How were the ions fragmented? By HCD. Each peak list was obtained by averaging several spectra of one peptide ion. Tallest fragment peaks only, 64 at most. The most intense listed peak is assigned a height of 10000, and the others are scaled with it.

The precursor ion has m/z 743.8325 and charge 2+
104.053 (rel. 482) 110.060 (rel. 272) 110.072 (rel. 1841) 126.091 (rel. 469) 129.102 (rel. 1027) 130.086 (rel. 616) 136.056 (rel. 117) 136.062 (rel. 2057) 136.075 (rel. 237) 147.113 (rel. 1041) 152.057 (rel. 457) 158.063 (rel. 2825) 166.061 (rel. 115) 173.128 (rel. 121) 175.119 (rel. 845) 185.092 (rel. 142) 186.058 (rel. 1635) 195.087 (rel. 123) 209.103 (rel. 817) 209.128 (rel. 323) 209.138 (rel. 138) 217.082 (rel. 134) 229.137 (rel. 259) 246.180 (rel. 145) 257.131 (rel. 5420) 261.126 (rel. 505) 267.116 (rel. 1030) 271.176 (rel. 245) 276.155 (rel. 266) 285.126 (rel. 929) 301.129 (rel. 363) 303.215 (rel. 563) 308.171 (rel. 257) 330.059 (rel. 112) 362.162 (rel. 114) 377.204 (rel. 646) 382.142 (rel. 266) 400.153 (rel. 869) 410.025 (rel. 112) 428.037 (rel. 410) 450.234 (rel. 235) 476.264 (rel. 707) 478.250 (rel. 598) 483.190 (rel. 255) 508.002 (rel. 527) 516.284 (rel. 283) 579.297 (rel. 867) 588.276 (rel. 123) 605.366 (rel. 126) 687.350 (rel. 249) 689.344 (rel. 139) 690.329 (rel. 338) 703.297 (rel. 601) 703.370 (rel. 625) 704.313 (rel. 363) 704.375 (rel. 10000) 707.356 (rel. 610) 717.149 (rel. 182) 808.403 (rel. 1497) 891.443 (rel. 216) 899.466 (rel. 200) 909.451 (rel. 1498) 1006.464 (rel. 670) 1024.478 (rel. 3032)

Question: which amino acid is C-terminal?
Lysine, i.e. K.

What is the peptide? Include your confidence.
SEM[Oxidation]VDTTQTTTEK
Confidence: 99%
Alternatives: none

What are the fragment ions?
  104.053 imm M
  129.102 y1-H2O
  130.086 y1-NH3
  147.113 y1
  217.082 b2
  276.155 y2
  377.204 y3
  478.250 y4
  579.297 y5
  689.344 y6-H2O
  690.329 y6-NH3
  707.356 y6
  808.403 y7
  891.443 y8-H2O
  909.451 y8
  1006.464 y9-H2O
  1024.478 y9

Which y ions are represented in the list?
y1, y2, y3, y4, y5, y6, y7, y8 and y9.

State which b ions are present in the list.
b2.

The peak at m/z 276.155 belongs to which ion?
m/z 276.155: y2, the last 2 residues (EK), charge 1+.